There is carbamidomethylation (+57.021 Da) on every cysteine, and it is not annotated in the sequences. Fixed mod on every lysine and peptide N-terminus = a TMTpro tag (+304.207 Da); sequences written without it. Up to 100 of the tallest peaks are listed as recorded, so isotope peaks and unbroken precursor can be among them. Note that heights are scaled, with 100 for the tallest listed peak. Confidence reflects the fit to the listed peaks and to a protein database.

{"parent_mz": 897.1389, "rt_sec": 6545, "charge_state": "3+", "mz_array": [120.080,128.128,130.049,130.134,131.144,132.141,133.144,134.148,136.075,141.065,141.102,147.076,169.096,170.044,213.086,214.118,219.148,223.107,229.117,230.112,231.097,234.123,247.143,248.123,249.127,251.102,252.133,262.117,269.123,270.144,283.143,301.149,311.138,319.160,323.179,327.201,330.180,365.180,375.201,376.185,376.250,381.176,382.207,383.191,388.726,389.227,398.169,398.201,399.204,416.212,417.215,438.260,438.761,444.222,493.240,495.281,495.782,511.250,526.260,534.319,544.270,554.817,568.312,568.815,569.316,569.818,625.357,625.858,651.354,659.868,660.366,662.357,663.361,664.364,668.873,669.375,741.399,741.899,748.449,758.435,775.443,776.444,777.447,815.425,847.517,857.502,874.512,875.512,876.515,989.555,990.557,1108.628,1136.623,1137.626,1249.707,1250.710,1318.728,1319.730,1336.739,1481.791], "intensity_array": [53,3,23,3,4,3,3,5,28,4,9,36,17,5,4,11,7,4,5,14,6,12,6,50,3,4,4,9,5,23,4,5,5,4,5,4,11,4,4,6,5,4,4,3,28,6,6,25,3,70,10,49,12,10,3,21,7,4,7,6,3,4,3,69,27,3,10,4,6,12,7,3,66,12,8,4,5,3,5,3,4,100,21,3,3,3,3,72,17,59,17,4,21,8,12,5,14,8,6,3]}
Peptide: AGTELVNFLSYFVELGTQPATQ
Reliability: 0.99
Modified residues: only the fixed ones; Formula: C117[13C]7H190N26[15N]2O38; Calculated mass: 2688.3971 Da; Precursor mass error: -0.8 ppm; Intensity explained: 71%; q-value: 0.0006; From protein: Apolipoprotein A-II (APOA2, P02652); Position in protein: 79-100; Organism: Homo sapiens; Order not fixed by the main ion series: G2-T3, Y11-E14, L15-T17
Identified fragments:
| m/z | ion |
|---|---|
| 120.080 | imm(F) |
| 128.128 | reporter ion |
| 130.134 | reporter ion |
| 131.144 | reporter ion |
| 132.141 | reporter ion |
| 133.144 | reporter ion |
| 134.148 | reporter ion |
| 136.075 | imm(Y) |
| 141.102 | int PA-CO |
| 147.076 | y1 |
| 169.096 | int PA |
| 214.118 | int VN |
| 219.148 | int FV-CO |
| 223.107 | int SY-CO |
| 229.117 | int VE |
| 230.112 | y2-H2O |
| 231.097 | y2-NH3 |
| 234.123 | int NF-CO |
| 247.143 | int FV |
| 248.123 | y2 |
| 249.127 | y2+i |
| 251.102 | int SY |
| 252.133 | int PAT-H2O |
| 262.117 | int NF |
| 270.144 | int PAT |
| 283.143 | int YF-CO |
| 301.149 | y3-H2O |
| 311.138 | int YF |
| 319.160 | y3 |
| 327.201 | int LVN |
| 375.201 | int NFL |
| 376.185 | int FVE |
| 376.250 | b1 |
| 398.169 | int SYF |
| 398.201 | y4-H2O |
| 399.204 | y4-H2O+i |
| 416.212 | y4 |
| 417.215 | y4+i |
| 511.250 | int FLSY |
| 526.260 | y5-H2O |
| 534.319 | b3 |
| 544.270 | y5 |
| 663.361 | b4 |
| 664.364 | b4+i |
| 748.449 | a5 |
| 758.435 | b5-H2O |
| 776.444 | b5 |
| 777.447 | b5+i |
| 815.425 | y8 |
| 847.517 | a6 |
| 857.502 | b6-H2O |
| 875.512 | b6 |
| 876.515 | b6+i |
| 989.555 | b7 |
| 990.557 | b7+i |
| 1108.628 | a8 |
| 1136.623 | b8 |
| 1137.626 | b8+i |
| 1249.707 | b9 |
| 1250.710 | b9+i |
| 1318.728 | b10-H2O |
| 1319.730 | b10-H2O+i |
| 1336.739 | b10 |
| 1481.791 | b11-H2O |

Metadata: The sample comes from Homo sapiens. The peptides come from proteins digested with trypsin. Fragmentation by HCD; spectra measured on Orbitrap Exploris 480.